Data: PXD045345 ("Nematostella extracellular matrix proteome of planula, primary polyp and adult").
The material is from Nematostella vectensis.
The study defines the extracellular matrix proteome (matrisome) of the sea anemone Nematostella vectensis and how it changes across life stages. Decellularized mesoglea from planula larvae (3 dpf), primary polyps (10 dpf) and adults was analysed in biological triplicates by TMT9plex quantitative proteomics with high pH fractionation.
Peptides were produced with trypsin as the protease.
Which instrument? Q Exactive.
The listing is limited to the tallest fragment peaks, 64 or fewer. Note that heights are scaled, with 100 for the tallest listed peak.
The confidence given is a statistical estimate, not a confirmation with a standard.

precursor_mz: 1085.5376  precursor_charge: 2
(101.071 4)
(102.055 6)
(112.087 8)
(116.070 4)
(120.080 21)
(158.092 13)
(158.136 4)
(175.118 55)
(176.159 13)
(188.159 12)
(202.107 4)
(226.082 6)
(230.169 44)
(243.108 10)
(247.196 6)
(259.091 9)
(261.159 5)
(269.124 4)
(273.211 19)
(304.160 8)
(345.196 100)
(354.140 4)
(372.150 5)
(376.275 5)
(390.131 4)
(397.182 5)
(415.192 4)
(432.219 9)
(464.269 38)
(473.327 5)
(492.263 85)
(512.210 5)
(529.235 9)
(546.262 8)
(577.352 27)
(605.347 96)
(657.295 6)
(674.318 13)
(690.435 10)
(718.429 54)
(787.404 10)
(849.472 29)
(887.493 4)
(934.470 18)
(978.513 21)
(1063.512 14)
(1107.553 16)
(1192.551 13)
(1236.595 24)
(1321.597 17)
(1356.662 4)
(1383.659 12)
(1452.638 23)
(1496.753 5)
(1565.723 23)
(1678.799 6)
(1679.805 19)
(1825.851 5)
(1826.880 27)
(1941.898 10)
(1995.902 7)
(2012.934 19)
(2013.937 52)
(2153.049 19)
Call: [TMT6plex]-DFLLMEEEFIQNQER
Match confidence: very strong, 99%
Modified residues: a TMT 6/10/11-plex tag on the N-terminus
Chemical formula: C93[13C]4H149N22[15N]O31S
Calculated mass: 2169.0615 Da
Precursor mass error: -0.4 ppm
Cleavages seen: 14 of 14
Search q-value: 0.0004
Observed mass: 2169.061 Da
Residues the ladder does not order: none
Identified fragments:
immonium Q: 101.071
immonium E: 102.055
immonium R-17: 112.087
immonium F: 120.080
y1-17: 158.092
y1: 175.118
whole tag: 230.169
int QN: 243.108
int EE: 259.091
int FL: 261.159
y2: 304.160
b1: 345.196
int NQE-18: 354.140
int NQE: 372.150
int MEE: 390.131
y3-17: 415.192
y3: 432.219
a2: 464.269
b2: 492.263
y4-17: 529.235
y4: 546.262
a3: 577.352
b3: 605.347
y5-17: 657.295
y5: 674.318
a4: 690.435
b4: 718.429
y6: 787.404
b5: 849.472
y7: 934.470
b6: 978.513
y8: 1063.512
b7: 1107.553
y9: 1192.551
b8: 1236.595
y10: 1321.597
b9: 1383.659
y11: 1452.638
b10: 1496.753
y12: 1565.723
y13: 1678.799